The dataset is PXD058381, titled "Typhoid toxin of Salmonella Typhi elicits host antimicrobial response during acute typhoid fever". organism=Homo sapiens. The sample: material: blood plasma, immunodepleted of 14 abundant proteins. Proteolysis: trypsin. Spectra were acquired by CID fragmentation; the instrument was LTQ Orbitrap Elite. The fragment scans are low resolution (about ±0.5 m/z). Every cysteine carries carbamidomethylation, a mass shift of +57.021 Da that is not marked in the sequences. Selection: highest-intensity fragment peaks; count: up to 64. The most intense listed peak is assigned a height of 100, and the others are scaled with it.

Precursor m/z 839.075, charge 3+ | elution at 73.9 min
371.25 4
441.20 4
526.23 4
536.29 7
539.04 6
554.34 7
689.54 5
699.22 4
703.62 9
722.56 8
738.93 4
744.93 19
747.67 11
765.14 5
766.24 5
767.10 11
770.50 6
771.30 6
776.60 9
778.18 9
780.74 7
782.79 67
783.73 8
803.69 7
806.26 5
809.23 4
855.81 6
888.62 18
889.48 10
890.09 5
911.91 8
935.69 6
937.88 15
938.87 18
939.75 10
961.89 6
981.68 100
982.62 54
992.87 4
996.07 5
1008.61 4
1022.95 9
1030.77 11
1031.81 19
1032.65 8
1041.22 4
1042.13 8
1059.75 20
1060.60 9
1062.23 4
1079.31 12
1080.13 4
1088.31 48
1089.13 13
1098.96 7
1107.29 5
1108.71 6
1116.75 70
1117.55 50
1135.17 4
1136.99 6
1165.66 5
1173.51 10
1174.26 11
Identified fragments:
888.62 → y14(2+)
937.88 → y15(2+)
981.68 → y16(2+)
1059.75 → y18(2+)
1088.31 → y19(2+)
1116.75 → y20(2+)
744.93 → y20(3+)
1173.51 → y21(2+)
782.79 → y21(3+)
554.34 → b7
536.29 → b7-18
722.56 → b9-18
Top hit: GLLGGGVSVEDCCLNTAFAYQKR (prob. 90%)
Modifications: only the fixed ones
Molecular formula: C107H171N31O35S2
Calculated mass: 2514.1995 Da
Matched intensity: 46%
Bond coverage: 7 of 22
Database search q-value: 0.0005
Protein: Properdin (CFP, P27918)
Species: Homo sapiens
Observed mass: 2514.203 Da